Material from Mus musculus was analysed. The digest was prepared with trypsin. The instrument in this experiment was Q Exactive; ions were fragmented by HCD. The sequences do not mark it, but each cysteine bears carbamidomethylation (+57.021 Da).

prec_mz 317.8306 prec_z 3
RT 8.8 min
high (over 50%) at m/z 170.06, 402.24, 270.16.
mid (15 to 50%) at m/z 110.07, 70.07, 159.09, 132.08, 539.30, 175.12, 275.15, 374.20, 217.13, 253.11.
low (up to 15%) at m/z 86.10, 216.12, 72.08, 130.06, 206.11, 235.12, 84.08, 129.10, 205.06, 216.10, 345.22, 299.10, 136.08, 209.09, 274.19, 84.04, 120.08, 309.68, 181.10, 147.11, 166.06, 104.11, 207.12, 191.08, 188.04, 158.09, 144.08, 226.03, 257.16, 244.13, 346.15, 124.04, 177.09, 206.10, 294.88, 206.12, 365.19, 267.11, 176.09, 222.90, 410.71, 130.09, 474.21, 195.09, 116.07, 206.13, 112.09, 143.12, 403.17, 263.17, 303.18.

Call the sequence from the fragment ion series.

Neutral mass 950.470 Da (precursor m/z 317.8306, 3+).

y series, read from the C-terminus, starting from water plus a proton (19.018):
y1 175.12: +156.10 = R
y2 274.19: +99.07 = V
y3 345.22: +71.03 = A
y4 402.24: +57.02 = G
y5 539.30: +137.06 = H
From the final y ion to the full peptide (MH+): 412.18 = residues not identified by this step

The steps fix <gap 412.18>HGAVR, where a mass stands for residues that they leave open.

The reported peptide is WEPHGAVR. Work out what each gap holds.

412.18: WEP, 412.175 by calculation
Its calculated mass is 950.472 Da, and the precursor gives 950.470.

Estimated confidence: high
Peak labels: y1 (175.12), y2 (274.19), y3 (345.22), y4 (402.24), y5 (539.30), y5++ (270.16), y1-NH3 (158.09), y2-NH3 (257.16), y7-H2O++ (374.20), internal-HG (195.09), internal-PH-CO (207.12), internal-PH (235.12), internal-HGAV (365.19), imm(P) (70.07), imm(V) (72.08), imm(E-H2O) (84.04), imm(H) (110.07), imm(R-NH3) (112.09), imm(W) (159.09)